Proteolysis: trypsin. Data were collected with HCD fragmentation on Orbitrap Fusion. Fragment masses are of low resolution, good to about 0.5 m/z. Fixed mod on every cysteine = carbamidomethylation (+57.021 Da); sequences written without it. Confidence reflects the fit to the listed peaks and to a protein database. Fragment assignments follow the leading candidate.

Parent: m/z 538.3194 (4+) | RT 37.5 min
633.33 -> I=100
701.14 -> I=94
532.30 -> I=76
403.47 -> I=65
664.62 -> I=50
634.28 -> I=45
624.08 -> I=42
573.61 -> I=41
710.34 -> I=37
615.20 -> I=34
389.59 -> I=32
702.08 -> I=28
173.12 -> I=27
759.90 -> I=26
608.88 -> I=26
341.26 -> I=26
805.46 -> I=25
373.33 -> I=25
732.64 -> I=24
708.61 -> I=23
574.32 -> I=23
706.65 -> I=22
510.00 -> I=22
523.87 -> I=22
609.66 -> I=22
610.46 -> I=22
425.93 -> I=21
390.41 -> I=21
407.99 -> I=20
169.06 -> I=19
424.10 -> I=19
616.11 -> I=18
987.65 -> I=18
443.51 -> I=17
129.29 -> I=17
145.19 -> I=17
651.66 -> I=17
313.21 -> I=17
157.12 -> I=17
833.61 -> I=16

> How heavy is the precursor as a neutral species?
It is 2149.248 Da, since (m/z − 1.00728) × 4 gives that value.

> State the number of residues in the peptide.
Peptide length = 22 residues.

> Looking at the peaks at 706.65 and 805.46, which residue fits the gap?
Gap: 98.81 | Match: valine (V) | Residue mass: 99.07

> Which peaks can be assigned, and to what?
157.12	b2
403.47	b8 2+
523.87	b11 2+
532.30	y5
573.61	b12 2+
624.08	b13 2+
633.33	y6
634.28	y6 isotope
701.14	b15-H2O 2+
706.65	b7
710.34	b15 2+
732.64	y7
759.90	b16 2+
805.46	b8
833.61	y8

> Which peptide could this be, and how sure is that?
VGKKPVPVPSGVTATVTGQTVK - 99%